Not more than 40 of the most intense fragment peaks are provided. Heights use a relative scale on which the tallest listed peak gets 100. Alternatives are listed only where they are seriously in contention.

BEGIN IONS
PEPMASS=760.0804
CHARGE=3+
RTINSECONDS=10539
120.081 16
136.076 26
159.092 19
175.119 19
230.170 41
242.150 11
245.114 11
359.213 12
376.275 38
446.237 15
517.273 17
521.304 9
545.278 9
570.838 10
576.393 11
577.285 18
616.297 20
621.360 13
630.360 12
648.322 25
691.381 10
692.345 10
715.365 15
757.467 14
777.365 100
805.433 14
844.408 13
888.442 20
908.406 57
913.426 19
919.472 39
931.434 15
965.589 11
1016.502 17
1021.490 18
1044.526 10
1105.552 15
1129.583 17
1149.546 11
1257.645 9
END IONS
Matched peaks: 376.275 y_1 +K(+229.16), 576.393 y_3 +SI, 965.589 y_6 +LFE, 545.278 b_3 +(+229.16)-ADE, 692.345 b_4 +F, 805.433 b_5 +L, 919.472 b_6 +N, 1105.552 b_7 +W, 648.322 b_9-H2O(2+), 120.081 immonium F, 159.092 immonium W, 230.170 intact tag
ID: (+229.16)-ADEFLNWHALFESIK(+229.16) (confidence 99%)
Calculated mass: 2277.2199 Da
Mass error: -0.3 ppm
Intensity explained: 31%
Bond coverage: 8 of 14
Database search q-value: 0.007
Protein match: Keratinocyte differentiation-associated protein (KRTDAP, P60985)
Protein's organism: Homo sapiens
Order taken from the database: A1-E3, H8-A9, L10-E12, S13-I14

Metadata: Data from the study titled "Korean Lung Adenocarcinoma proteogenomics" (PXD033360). The analysed material came from Homo sapiens. The sample: material: lung tissue; clinical group: never-smoker lung adenocarcinoma without EGFR or ALK alteration; extract: tryptic peptides, high-pH reversed-phase fraction, global proteome; fraction: 16. Peptides were generated by digestion with trypsin. Acquired on Q Exactive with HCD.